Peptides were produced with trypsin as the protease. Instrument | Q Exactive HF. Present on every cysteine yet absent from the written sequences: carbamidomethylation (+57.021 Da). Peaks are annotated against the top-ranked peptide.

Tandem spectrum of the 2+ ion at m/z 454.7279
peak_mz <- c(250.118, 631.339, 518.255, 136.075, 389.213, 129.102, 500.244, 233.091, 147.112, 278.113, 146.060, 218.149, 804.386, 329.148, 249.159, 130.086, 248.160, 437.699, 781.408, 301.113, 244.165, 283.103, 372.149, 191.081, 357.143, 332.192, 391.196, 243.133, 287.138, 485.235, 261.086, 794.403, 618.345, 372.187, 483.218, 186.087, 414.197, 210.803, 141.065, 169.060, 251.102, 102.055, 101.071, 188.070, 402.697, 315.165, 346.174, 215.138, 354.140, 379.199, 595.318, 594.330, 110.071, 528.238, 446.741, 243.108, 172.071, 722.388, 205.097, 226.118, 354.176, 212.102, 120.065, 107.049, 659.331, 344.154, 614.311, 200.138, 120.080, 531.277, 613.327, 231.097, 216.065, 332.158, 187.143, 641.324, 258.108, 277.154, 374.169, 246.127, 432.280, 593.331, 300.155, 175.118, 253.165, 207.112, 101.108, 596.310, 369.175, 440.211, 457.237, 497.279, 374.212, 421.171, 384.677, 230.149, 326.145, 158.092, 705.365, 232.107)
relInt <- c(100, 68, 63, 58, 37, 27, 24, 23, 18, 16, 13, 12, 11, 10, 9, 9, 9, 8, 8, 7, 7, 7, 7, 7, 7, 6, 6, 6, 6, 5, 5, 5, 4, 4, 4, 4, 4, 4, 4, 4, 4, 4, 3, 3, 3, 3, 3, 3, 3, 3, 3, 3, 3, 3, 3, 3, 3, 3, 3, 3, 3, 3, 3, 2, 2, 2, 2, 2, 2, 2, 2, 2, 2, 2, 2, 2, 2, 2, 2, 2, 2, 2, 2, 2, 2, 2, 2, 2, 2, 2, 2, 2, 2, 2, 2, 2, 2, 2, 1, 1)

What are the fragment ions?
250.118 (a2+) | 631.339 (y6+) | 518.255 (y5+) | 136.075 (imm(Y)) | 389.213 (y4+) | 129.102 (y1-H2O+) | 500.244 (y5-H2O+) | 147.112 (y1+) | 278.113 (b2+) | 218.149 (y2+) | 249.159 (int(YI-CO)) | 130.086 (y1-NH3+) | 301.113 (int(EGN)) | 283.103 (int(EGN-H2O)) | 372.149 (int(EGNA)) | 332.192 (y3+) | 391.196 (b3+) | 243.133 (int(IE)) | 261.086 (b2-NH3+) | 794.403 (y7+) | 372.187 (y4-NH3+) | 186.087 (int(NA)) | 414.197 (int(IEGN)) | 102.055 (imm(E)) | 315.165 (y3-NH3+) | 215.138 (int(IE-CO)) | 243.108 (int(GNA)) | 172.071 (int(GN)) | 614.311 (y6-NH3+) | 200.138 (y2-H2O+) | 613.327 (y6-H2O+) | 277.154 (int(YI)) | 374.169 (b3-NH3+) | 300.155 (int(IEG)) | 101.108 (imm(K)) | 158.092 (int(NA-CO))

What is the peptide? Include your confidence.
NYIEGNAK
Estimated confidence: secure